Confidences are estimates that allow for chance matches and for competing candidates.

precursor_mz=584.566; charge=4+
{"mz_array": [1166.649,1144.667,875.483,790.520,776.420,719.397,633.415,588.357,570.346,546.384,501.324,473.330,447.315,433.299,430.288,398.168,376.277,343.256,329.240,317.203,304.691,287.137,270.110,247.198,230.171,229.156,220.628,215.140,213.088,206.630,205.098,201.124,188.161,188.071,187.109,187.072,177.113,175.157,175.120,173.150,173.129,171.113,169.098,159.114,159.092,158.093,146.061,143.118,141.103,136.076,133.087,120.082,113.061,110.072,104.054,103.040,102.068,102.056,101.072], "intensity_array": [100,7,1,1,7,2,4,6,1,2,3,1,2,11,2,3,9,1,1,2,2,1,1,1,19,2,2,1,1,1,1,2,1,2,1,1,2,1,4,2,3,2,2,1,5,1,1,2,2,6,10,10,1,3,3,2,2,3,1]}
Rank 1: [+229.1629]-SLASMGVPDGQMEAVSLGK[+229.1629] [almost certain, 99%]
Chemical formula: C94[13C]8H173N23[15N]2O32S2; Intensity explained: 28%; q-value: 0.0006; From protein: Peptidoglycan-associated lipoprotein (opcL, Q0K7W6); Organism: Cupriavidus necator; Order not shown by the fragments: P8-V15
Peak identities: 376.277 is y1, 433.299 is y2, 546.384 is y3, 633.415 is y4, 317.203 is b1, 430.288 is b2, 501.324 is b3, 588.357 is b4, 719.397 is b5, 776.420 is b6, 875.483 is b7, 570.346 is b4-18, 473.330 is a3, 101.072 is imm. Q, 102.056 is imm. E, 104.054 is imm. M, 230.171 is cleaved tag

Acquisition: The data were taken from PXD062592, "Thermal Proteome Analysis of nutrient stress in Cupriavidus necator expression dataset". This sample is of Cupriavidus necator H16 origin. Recorded for this sample: strain: H16; material: cells. The digest was prepared with trypsin. The spectra were recorded on Q Exactive. The software merged each recognised isotope cluster into one peak at charge 1.